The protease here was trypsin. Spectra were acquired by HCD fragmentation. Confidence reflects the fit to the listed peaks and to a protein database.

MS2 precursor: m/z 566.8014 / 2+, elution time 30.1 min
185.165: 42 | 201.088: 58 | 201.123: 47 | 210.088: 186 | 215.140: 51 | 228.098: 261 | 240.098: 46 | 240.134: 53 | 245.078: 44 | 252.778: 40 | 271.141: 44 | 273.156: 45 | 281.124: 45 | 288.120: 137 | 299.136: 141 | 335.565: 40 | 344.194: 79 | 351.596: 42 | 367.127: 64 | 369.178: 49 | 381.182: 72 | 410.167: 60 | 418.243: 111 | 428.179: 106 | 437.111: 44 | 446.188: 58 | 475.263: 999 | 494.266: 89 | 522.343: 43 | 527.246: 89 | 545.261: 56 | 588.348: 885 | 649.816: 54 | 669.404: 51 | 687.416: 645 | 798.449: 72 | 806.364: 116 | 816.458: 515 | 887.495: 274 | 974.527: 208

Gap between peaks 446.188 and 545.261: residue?
The observed gap, 99.073, agrees with the residue mass of valine (V), 99.068.

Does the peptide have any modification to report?
No.

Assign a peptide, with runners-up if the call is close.
GTSAEVLGTAAR, confident, 99%

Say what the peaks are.
201.088 -> int(AE) | 228.098 -> b3-H2O | 288.120 -> int(SAE) | 299.136 -> b4-H2O | 418.243 -> y4 | 428.179 -> b5-H2O | 446.188 -> b5 | 475.263 -> y5 | 527.246 -> b6-H2O | 545.261 -> b6 | 588.348 -> y6 | 669.404 -> y7-H2O | 687.416 -> y7 | 798.449 -> y8-H2O | 816.458 -> y8 | 887.495 -> y9 | 974.527 -> y10

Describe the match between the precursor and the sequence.
The theoretical value, m/z 566.8015, yields a relative error of -0.1 ppm.

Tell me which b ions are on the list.
b5 and b6.

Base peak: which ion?
Ion y5 is the peak at m/z 475.263: the last 5 residues (GTAAR), charge 1+.